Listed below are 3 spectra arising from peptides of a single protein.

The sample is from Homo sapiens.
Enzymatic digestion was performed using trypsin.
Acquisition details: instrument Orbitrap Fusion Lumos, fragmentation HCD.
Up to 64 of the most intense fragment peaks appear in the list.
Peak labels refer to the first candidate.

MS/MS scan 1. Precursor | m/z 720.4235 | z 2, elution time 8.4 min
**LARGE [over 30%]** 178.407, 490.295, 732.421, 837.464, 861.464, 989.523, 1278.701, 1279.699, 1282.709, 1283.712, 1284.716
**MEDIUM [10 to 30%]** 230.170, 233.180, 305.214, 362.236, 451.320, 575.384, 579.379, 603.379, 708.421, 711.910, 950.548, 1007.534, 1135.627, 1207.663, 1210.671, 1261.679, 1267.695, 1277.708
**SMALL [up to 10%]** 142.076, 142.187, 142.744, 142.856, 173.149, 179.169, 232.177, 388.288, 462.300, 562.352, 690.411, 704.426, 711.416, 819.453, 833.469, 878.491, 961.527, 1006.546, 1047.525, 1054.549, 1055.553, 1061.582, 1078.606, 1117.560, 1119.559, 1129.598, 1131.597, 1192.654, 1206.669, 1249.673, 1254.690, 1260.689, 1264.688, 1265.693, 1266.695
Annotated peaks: y1 (451.320), y2 (579.379), y3 (708.421), y4 (837.464), y5 (950.548), y6 (1078.606), b1 (362.236), b2 (490.295), b3 (603.379), b4 (732.421), b5 (861.464), b6 (989.523), y2-NH3 (562.352), y3-H2O (690.411), y4-H2O (819.453), y6-NH3 (1061.582), a2 (462.300), a3 (575.384), a4 (704.426), a5 (833.469), a6 (961.527), precursor-H2O^2+ (711.416), precursor-NH3^2+ (711.910), whole tag (305.214)
Suggested sequence: [TMTpro]-GQIEEQK[TMTpro] - 99%

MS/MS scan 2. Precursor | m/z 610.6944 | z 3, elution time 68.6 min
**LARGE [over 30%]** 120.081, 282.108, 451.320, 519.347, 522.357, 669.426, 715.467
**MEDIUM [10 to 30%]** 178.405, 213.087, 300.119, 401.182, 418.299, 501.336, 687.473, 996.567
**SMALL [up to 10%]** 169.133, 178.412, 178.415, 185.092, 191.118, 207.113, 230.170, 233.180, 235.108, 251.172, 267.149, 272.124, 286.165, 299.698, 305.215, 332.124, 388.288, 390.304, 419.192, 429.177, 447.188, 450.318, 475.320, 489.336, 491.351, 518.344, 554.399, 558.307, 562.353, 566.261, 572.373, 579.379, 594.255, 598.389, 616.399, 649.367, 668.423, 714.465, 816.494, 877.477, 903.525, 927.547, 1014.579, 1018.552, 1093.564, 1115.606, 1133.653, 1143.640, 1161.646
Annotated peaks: y1 (451.320), y2 (522.357), y3 (669.426), y4 (816.494), y5 (903.525), y6 (1018.552), y7 (1115.606), y7^2+ (558.307), b1 (418.299), b2 (519.347), b3 (616.399), b4 (715.467), b6 (927.547), b7 (1014.579), b8 (1161.646), b2-H2O (501.336), b3-H2O (598.389), b7-H2O (996.567), b8-H2O (1143.640), a1 (390.304), a2 (491.351), a4 (687.473), a8 (1133.653), internal-PD-CO (185.092), internal-SF-CO (207.113), internal-PD (213.087), internal-SF (235.108), internal-PDS-H2O (282.108), internal-PDS (300.119), internal-PDSF (447.188), internal-PDSFF (594.255), immonium F (120.081), whole tag (305.215)
Suggested sequence: [TMTpro]-LTPVPDSFFAK[TMTpro] - 99%

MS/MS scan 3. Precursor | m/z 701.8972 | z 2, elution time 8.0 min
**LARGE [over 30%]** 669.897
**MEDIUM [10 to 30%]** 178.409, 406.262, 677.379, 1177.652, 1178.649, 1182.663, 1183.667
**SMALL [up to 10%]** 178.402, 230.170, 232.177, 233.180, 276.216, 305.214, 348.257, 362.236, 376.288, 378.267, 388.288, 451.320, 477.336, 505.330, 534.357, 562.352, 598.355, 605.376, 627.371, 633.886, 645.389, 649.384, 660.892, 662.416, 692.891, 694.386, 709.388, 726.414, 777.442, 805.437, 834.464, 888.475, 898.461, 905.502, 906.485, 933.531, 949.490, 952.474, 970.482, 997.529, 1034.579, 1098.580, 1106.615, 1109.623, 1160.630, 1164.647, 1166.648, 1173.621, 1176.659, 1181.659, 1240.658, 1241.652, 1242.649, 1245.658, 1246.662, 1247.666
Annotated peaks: y1 (451.320), y2 (598.355), y3 (726.414), y5 (898.461), y6 (997.529), b1 (406.262), b2 (505.330), b3 (562.352), b4 (677.379), b5 (805.437), b6 (952.474), y3-CH4SO (662.416), y3-NH3 (709.388), y5-CH4SO (834.464), y6-CH4SO (933.531), b6-CH4SO (888.475), a1 (378.267), a2 (477.336), a3 (534.357), a4 (649.384), a5 (777.442), precursor-CH4SO^2+ (669.897), precursor-H2O^2+ (692.891), whole tag (305.214)
Suggested sequence: [TMTpro]-TVGDQM[Oxidation]K[TMTpro] - 99%

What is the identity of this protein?
Pre-mRNA-processing factor 6 (PRPF6, O94906).

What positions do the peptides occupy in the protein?
TVGDQMK (55-61), LTPVPDSFFAK (179-189), GQIEEQK (716-722).

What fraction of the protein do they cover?
25 out of 941 residues (3%).